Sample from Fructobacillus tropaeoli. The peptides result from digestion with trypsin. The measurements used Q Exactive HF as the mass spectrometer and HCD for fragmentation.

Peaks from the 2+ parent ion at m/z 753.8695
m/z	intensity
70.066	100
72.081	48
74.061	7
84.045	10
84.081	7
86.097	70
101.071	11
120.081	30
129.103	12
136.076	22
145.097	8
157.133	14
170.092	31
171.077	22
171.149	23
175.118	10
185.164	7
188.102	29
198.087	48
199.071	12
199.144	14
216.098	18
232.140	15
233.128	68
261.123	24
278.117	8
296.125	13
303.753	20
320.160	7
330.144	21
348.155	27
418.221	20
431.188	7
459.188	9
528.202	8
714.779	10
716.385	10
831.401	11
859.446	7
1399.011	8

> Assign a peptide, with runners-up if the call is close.
QSPYSIDANLWGR (confidence 99%)

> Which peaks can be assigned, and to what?
70.066 Imm-P; 84.045 Imm-Q-NH3; 86.097 Imm-L/I; 101.071 a1; 136.076 Imm-Y; 175.118 y1; 188.102 a2; 198.087 b2-H2O; 199.071 b2-NH3; 216.098 b2; 232.140 y2; 233.128 int PY-CO; 261.123 int PY; 296.125 b3-NH3; 330.144 int SPY-H2O; 348.155 int SPY; 418.221 y3; 459.188 b4-NH3; 716.385 y6; 831.401 y7

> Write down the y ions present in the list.
y1, y2, y3, y6 and y7.

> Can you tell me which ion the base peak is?
m/z 70.066 corresponds to Imm-P, i.e. the immonium ion of proline.

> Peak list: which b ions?
b2.